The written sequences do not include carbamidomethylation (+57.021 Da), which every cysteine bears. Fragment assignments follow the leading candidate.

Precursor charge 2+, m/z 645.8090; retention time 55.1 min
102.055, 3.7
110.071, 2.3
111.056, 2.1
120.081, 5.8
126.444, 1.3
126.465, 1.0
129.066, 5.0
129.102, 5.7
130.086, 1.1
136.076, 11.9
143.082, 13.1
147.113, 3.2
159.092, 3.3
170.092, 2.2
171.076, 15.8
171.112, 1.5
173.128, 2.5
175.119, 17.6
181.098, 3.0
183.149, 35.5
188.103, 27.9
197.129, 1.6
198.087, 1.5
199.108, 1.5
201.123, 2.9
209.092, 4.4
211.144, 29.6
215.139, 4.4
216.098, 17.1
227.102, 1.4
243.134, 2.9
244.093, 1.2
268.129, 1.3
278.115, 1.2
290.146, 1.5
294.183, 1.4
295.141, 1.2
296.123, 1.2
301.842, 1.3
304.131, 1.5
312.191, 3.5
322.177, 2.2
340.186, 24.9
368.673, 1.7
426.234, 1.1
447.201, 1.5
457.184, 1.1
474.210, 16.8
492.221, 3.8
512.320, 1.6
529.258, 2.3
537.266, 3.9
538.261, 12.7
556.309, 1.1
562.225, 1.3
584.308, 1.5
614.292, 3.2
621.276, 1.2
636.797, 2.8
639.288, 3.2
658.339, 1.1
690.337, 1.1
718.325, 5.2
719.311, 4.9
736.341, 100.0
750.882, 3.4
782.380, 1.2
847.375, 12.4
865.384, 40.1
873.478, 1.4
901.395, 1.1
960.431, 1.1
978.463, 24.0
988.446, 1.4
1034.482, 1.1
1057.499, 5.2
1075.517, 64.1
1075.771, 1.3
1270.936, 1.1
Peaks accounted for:
* 102.055 = imm. E
* 120.081 = imm. F
* 159.092 = imm. W
* 171.112 = int TP-CO
* 175.119 = y1
* 181.098 = int TP-H2O
* 183.149 = int PL-CO
* 188.103 = a2
* 198.087 = b2-H2O
* 199.108 = int TP
* 209.092 = int EP-H2O
* 211.144 = int PL
* 215.139 = int LE-CO
* 216.098 = b2
* 227.102 = int EP
* 243.134 = int LE
* 290.146 = y2
* 294.183 = int TPL-H2O
* 295.141 = b3-H2O
* 296.123 = b3-NH3
* 312.191 = int TPL
* 322.177 = int PLE-H2O
* 340.186 = int PLE
* 368.673 = y5(2+)
* 426.234 = b4
* 447.201 = int PFW[+15.9949]
* 474.210 = y3-H2O
* 492.221 = y3
* 529.258 = y8-H2O(2+)
* 537.266 = b5-H2O
* 538.261 = y8(2+)
* 562.225 = int PFW[+15.9949]D
* 584.308 = int PLEPF
* 621.276 = y4-H2O
* 636.797 = precursor-H2O(2+)
* 639.288 = y4
* 718.325 = y5-H2O
* 719.311 = y5-NH3
* 736.341 = y5
* 847.375 = y6-H2O
* 865.384 = y6
* 978.463 = y7
* 1057.499 = y8-H2O
* 1075.517 = y8
Interpretation: NTPLEPFW[+15.9949]DR
Probability correct: 0.90
Molecular formula: C59H83N15O18
Mass error: -0.5 ppm
Share of listed intensity explained: 83%
Neutral mass: 1289.603 Da

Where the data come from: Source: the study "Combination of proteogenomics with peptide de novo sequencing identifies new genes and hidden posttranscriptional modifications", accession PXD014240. Derived from Sordaria macrospora. Enzyme used for proteolysis: trypsin.